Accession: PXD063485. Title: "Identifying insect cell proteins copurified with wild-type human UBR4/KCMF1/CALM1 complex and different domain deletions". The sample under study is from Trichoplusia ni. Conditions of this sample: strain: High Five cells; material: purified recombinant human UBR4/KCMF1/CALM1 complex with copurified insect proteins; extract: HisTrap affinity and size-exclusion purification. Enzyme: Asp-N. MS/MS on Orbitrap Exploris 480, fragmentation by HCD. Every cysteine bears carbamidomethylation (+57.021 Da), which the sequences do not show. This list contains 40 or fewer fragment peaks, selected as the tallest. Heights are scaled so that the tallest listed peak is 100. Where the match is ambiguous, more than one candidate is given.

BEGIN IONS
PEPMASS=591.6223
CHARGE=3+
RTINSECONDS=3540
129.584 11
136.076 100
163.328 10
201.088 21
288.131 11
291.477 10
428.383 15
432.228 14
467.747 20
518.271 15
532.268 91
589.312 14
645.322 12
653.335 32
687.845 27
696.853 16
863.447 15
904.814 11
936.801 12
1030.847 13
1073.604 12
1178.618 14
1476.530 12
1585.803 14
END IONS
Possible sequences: {"DVQRHLNAELESYQA": "fairly confident"}
Modifications: none | Formula: C75H117N23O27 | Monoisotopic mass: 1771.8489 Da | Precursor error: -2.2 ppm | Matched intensity: 64% | Bond coverage: 5 of 14 | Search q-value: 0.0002 | Protein match: Protein Spindly (LOC113495390, A0A7E5VNI9) | Position in protein: 60-74 | Observed mass: 1771.845 Da
Peaks accounted for: Y immonium 136.08; b9²⁺ 532.27; b11²⁺ 653.34; b12-H2O²⁺ 687.85; y2-NH3 201.09; b8²⁺ 467.75; b12²⁺ 696.85; b7 863.45; b7²⁺ 432.23